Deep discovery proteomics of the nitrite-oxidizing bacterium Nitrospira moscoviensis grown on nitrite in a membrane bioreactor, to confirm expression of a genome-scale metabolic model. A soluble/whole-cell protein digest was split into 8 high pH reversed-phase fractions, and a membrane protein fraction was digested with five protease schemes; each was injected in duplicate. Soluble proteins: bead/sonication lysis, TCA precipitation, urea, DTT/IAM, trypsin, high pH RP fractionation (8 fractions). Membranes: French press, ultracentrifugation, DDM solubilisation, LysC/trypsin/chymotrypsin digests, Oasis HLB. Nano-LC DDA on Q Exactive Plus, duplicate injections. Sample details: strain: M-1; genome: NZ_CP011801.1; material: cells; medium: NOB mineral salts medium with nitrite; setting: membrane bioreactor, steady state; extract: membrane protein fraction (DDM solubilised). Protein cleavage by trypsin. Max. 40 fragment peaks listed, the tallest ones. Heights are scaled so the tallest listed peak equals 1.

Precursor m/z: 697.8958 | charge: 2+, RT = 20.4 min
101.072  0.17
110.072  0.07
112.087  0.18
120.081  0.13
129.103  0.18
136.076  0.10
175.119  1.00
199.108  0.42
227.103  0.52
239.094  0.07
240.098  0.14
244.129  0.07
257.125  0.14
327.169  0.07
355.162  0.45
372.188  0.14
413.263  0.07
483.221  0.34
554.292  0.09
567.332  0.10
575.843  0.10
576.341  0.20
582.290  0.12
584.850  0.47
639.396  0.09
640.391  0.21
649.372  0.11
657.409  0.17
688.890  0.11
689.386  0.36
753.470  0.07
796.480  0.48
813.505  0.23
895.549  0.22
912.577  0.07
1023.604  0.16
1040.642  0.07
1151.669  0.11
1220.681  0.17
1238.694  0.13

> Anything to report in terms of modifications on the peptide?
The answer is no.

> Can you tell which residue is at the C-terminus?
Arginine [R].

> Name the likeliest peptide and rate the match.
PEQQVGVNIVRR (prob. 0.99)

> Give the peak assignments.
175.119 → y1 +R
813.505 → y7
912.577 → y8 +V
1040.642 → y9 +Q
584.850 → y10++ +Q
649.372 → y11++ +E
227.103 → b2 +PE
355.162 → b3 +Q
483.221 → b4 +Q
582.290 → b5 +V
1220.681 → b11
413.263 → y3-NH3
640.391 → y5-NH3
796.480 → y7-NH3
895.549 → y8-NH3
1023.604 → y9-NH3
1151.669 → y10-NH3
576.341 → y10-NH3++
199.108 → a2
327.169 → a3
554.292 → a5
688.890 → p-H2O++
689.386 → p-NH3++
257.125 → internal-QQ
101.072 → immonium Q
112.087 → immonium R-NH3